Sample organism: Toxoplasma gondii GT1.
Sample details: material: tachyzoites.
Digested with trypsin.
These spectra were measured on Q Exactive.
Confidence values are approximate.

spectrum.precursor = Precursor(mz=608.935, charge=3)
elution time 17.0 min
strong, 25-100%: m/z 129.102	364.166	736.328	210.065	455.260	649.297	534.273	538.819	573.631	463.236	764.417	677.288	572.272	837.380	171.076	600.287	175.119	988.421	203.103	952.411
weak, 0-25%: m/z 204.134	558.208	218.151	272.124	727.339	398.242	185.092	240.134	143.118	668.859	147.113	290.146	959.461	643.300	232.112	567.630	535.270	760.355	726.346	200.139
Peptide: AKENEATEDTSDAVC[Carbamidomethyl]GK
ID confidence: secure
Molecular formula: C71H117N21O33S | Calculated mass: 1823.7843 Da | Explained intensity: 50% | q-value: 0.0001 | From protein: Fms-interacting protein (TGGT1_229750, S7V2J9) | Species: Toxoplasma gondii | Neutral mass: 1823.783 Da | Order not shown by the fragments: A1-K2, E3-E5, T7-E8
What each peak is:
  147.113 y1
  204.134 y2
  364.166 y3
  463.236 y4
  534.273 y5
  649.297 y6
  736.328 y7
  837.380 y8
  952.411 y9
  200.139 b2
  572.272 b5
  643.300 b6
  988.421 b9
  129.102 y1-H2O
  726.346 b7-H2O
  727.339 b7-NH3